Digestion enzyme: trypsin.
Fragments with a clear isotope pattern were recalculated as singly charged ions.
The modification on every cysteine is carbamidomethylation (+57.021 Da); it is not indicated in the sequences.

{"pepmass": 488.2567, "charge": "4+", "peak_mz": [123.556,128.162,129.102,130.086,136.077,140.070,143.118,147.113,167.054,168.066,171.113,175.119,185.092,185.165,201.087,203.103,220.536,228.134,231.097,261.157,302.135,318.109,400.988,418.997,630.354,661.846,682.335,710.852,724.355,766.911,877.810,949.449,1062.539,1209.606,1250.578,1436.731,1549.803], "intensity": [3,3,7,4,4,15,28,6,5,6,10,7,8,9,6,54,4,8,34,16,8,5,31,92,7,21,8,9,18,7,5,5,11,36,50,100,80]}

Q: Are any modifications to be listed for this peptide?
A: No, none to report.

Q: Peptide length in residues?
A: Peptide length = 17 residues.

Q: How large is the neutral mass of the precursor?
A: A neutral mass of 1948.998 Da follows from (m/z − 1.00728) × 4.

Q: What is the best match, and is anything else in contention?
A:
* TEAVINITRPHDDVQNK (very high, 99%)

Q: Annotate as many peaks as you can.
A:
  147.11 y1
  261.16 y2
  1209.61 y10
  661.85 y11^2
  1436.73 y12
  1549.80 y13
  231.10 b2
  302.14 b3
  129.10 y1-H2O
  130.09 y1-NH3
  203.10 a2
  143.12 int. AV-CO
  171.11 int. AV
  201.09 int. EA
  228.13 int. IN

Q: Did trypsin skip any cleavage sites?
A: The peptide contains none.

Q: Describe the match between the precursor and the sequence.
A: The theoretical value, m/z 488.2564, yields a relative error of +0.5 ppm.